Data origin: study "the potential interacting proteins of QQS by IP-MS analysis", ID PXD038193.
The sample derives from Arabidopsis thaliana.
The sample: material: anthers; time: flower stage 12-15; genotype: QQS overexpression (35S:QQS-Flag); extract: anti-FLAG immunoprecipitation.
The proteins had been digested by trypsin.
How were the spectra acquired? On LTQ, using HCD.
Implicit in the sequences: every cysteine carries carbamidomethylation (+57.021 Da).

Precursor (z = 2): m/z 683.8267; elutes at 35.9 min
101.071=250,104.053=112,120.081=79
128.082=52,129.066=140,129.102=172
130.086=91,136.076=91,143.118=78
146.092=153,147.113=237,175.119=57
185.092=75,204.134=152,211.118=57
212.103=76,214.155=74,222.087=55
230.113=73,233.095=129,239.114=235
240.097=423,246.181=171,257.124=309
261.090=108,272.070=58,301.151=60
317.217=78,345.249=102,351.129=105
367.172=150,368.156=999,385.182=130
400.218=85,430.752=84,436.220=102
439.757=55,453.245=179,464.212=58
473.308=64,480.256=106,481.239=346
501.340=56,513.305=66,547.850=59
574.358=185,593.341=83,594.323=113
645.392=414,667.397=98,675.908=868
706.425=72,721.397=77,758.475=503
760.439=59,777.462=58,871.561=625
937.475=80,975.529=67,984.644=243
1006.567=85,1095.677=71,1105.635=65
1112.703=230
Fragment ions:
101.071 immonium Q
104.053 immonium M
129.102 y(1)-H2O
130.086 y(1)-NH3
147.113 y(1)
204.134 y(2)
233.095 a(2)
261.090 b(2)
317.217 y(3)
501.340 y(5)
760.439 y(7)
975.529 y(9)
Call: EMMSQCVALLGK, good
Modifications: only the fixed ones | Calculated monoisotopic mass: 1365.6455 Da | Explained intensity: 15% | Bond coverage: 7 of 11 | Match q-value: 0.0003 | Stretches of unproven order: E1-M2, S4-Q5, C6-V7, A8-L9